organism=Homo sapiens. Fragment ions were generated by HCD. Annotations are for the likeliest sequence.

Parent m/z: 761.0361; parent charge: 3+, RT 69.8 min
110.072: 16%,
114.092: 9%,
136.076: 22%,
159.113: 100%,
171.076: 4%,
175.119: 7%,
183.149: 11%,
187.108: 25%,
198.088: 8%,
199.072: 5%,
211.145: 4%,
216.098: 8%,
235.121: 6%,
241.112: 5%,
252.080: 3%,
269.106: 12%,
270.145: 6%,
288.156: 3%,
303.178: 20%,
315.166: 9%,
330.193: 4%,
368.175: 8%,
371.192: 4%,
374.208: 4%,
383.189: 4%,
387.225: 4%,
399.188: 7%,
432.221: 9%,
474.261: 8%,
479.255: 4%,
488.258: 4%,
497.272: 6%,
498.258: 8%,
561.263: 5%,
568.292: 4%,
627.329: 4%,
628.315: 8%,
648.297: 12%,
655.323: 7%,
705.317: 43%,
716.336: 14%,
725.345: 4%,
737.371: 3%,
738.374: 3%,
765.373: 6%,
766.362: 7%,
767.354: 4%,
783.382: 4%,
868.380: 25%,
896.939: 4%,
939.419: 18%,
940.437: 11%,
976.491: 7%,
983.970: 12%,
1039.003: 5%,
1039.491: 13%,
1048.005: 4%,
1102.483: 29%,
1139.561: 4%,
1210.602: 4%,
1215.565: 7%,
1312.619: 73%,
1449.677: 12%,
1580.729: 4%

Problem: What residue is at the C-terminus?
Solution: Arginine, i.e. R.

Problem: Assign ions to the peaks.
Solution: [(110.072, "imm(H)"), (136.076, "imm(Y)"), (159.113, "a2"), (175.119, "y1"), (183.149, "internal-PI-CO"), (187.108, "b2"), (198.088, "internal-QS-H2O"), (211.145, "internal-PI"), (216.098, "internal-QS"), (235.121, "internal-HP"), (241.112, "internal-MH-CO"), (269.106, "internal-MH"), (270.145, "internal-SSL-H2O"), (288.156, "internal-SSL"), (303.178, "y2"), (315.166, "b3"), (368.175, "internal-VMH"), (374.208, "internal-PIY"), (387.225, "internal-SSLV"), (432.221, "y3"), (561.263, "y4"), (648.297, "y5"), (705.317, "y6"), (716.336, "y12-H2O++"), (725.345, "y12++"), (868.380, "y7"), (896.939, "y15++"), (939.419, "y8"), (983.970, "y17++"), (1039.003, "y18-H2O++"), (1039.491, "y18-NH3++"), (1048.005, "y18++"), (1102.483, "y9"), (1215.565, "y10"), (1312.619, "y11"), (1449.677, "y12"), (1580.729, "y13")]

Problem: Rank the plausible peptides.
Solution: SVQSSLVMHPIYAYGSEEQR
Certainty: firm

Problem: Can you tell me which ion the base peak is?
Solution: The peak at m/z 159.113 belongs to a2, i.e. the first 2 residues (SV), charge 1+, minus CO.

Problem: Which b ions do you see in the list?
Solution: b2 and b3.

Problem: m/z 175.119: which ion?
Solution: The annotation at m/z 175.119 is y1, which stands for the last residue (R), charge 1+.